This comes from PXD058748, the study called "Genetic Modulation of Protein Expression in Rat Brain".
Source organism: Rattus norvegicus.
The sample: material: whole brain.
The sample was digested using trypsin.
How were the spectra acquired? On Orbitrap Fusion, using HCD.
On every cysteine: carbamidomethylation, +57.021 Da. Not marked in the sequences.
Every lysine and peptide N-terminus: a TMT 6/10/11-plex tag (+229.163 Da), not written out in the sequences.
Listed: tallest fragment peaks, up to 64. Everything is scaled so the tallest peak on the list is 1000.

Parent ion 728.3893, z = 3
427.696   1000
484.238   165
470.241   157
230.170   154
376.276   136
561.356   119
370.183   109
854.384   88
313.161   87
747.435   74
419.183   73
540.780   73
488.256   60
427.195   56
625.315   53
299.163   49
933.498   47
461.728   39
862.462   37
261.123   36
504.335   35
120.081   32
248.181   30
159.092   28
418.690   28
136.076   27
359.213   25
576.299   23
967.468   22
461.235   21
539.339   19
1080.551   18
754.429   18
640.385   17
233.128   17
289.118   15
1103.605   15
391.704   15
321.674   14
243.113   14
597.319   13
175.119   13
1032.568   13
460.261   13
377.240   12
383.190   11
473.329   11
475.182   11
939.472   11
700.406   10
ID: EEHNDILAVADWGQK
Estimated confidence: 0.99
Chemical formula: C91[13C]8H153N23[15N]2O30; Calculated monoisotopic mass: 2182.1424 Da; Precursor error: +1.7 ppm; Share of listed intensity explained: 85%; Organism: Rattus norvegicus; Measured neutral mass: 2182.146 Da; Residues the ladder does not order: none
Peak annotations:
* 376.276 = y1
* 504.335 = y2
* 561.356 = y3
* 747.435 = y4
* 862.462 = y5
* 933.498 = y6
* 1032.568 = y7
* 1103.605 = y8
* 359.213 = b1
* 488.256 = b2
* 625.315 = b3
* 313.161 = b3++
* 370.183 = b4++
* 854.384 = b5
* 427.696 = b5++
* 967.468 = b6
* 484.238 = b6++
* 1080.551 = b7
* 540.780 = b7++
* 576.299 = b8++
* 470.241 = b2-H2O
* 418.690 = b5-H2O++
* 419.183 = b5-NH3++
* 460.261 = a2
* 597.319 = a3
* 939.472 = a6
* 159.092 = imm(W)
* 230.170 = intact tag